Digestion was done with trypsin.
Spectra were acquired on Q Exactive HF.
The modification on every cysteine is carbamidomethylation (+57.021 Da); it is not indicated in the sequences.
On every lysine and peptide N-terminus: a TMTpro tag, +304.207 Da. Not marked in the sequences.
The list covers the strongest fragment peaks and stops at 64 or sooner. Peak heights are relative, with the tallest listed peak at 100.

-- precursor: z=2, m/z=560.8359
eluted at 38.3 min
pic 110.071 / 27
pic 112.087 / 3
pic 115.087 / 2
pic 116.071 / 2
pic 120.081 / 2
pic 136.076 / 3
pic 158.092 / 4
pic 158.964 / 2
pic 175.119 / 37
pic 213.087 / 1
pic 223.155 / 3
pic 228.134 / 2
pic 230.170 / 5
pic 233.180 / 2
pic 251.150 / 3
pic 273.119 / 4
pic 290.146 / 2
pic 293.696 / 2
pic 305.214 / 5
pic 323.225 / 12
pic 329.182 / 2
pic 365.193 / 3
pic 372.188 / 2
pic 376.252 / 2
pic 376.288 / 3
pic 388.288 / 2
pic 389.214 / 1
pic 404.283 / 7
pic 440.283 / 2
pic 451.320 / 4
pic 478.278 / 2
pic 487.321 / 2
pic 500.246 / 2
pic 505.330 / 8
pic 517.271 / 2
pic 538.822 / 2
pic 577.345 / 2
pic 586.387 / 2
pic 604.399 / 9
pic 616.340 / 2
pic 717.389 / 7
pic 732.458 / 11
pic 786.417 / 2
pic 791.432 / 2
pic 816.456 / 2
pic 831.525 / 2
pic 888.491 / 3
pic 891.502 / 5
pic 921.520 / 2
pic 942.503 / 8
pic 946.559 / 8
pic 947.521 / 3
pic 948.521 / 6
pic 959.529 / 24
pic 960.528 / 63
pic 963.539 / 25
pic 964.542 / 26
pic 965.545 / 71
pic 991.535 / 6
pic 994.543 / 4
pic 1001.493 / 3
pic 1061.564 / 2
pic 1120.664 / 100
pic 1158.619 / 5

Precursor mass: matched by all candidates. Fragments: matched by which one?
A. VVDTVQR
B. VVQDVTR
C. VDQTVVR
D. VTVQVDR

D, peptide VTVQVDR.

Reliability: confident
Marked peaks: 1120.664 precursor, 175.119 y1, 732.458 b4, 604.399 b3, 505.330 b2, 946.559 b6, 717.389 y6, 404.283 b1, 305.214 whole tag, 273.119 y2-NH3, 158.092 y1-NH3, 376.288 a1, 112.087 imm(R-NH3), 372.188 y3-NH3, 831.525 b5, 616.340 y5, 500.246 y4-NH3, 290.146 y2, 586.387 b3-H2O, 517.271 y4, 487.321 b2-H2O, 389.214 y3